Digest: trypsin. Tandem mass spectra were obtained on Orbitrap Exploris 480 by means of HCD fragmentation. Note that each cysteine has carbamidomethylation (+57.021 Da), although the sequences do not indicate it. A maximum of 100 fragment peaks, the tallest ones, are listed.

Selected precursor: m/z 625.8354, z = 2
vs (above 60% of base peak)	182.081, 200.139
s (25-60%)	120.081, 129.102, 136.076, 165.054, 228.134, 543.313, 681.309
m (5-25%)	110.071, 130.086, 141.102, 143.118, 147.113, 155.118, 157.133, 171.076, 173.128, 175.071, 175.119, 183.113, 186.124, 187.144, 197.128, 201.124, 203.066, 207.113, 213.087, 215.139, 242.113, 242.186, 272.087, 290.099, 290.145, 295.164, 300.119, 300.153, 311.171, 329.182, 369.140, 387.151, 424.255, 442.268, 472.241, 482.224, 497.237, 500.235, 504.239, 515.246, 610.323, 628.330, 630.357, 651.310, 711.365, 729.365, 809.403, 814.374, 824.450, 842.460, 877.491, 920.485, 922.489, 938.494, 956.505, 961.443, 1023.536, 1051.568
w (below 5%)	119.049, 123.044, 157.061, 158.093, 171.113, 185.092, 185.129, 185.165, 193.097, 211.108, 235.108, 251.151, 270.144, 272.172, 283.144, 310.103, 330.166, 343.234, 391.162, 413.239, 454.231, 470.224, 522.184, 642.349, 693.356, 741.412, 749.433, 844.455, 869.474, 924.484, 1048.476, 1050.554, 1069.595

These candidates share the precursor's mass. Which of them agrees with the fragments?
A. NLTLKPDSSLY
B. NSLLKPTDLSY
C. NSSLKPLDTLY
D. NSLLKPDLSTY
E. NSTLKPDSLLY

(A)
Matching b and y ions: 12 for A, 3 for B, 4 for C, 2 for D and 4 for E.

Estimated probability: 99%
Peak annotations:
a2	200.139
y1	182.081
Y immonium	136.076
b2	228.134
y6	681.309
b3-H2O	311.171
y9	1023.536
b9-H2O	938.494
b3	329.182
b9	956.505
y7	809.403
int. PDSSL	500.235
b4-H2O	424.255
int. PDS	300.119
y2	295.164
int. PDSS	387.151
int. DSS-H2O	272.087
y8	922.489
int. DSS	290.099
b4	442.268
b10	1069.595
b2-NH3	211.108
b8	869.474
int. TLK	343.234